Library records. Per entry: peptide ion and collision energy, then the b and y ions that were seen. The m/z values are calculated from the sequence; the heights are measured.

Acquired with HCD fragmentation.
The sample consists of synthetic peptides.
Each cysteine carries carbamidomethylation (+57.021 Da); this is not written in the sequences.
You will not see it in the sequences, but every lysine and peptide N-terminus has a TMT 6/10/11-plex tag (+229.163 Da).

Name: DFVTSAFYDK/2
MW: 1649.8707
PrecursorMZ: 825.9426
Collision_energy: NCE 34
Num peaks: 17
345.197 44 b1
376.276 100 y1
491.303 15 y2
492.266 35 b2
591.334 35 b3
654.366 15 y3
692.382 16 b4
779.414 13 b5
801.434 16 y4
850.451 16 b6
872.472 9 y5
959.504 12 y6
997.519 11 b7
1060.551 20 y7
1159.620 7 y8
1275.609 19 b9
1306.688 7 y9

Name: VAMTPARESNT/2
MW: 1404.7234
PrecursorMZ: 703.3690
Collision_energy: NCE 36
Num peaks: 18
120.066 4 y1
234.108 6 y2
329.239 100 b1
400.276 62 b2
438.215 3 y8(2+)
478.781 30 b7(2+)
531.316 52 b3
543.302 12 b8(2+)
586.818 10 b9(2+)
606.284 4 y5
632.364 99 b4
643.840 44 b10(2+)
677.321 4 y6
774.374 34 y7
800.454 21 b6
875.422 17 y8
1006.462 24 y9
1077.499 72 y10

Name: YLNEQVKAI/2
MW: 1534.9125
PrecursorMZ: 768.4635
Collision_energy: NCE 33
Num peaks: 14
393.234 69 b1
506.318 35 b2
560.397 41 y3
620.361 18 b3
659.465 17 y4
667.398 100 b7(2+)
702.916 79 b8(2+)
749.403 27 b4
787.524 22 y5
877.462 22 b5
916.567 10 y6
976.530 18 b6
1030.609 24 y7
1143.693 24 y8

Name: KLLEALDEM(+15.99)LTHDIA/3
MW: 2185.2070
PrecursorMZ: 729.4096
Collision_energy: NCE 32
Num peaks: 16
294.218 9 b1(2+)
350.760 14 b2(2+)
407.302 23 b3(2+)
455.225 50 y4
471.823 45 b4(2+)
507.342 27 b5(2+)
556.273 14 y5
563.884 36 b6(2+)
621.397 91 b7(2+)
685.918 82 b8(2+)
759.436 100 b9(2+)
815.978 55 b10(2+)
866.502 50 b11(2+)
942.639 9 b4
1013.676 5 b5
1126.760 5 b6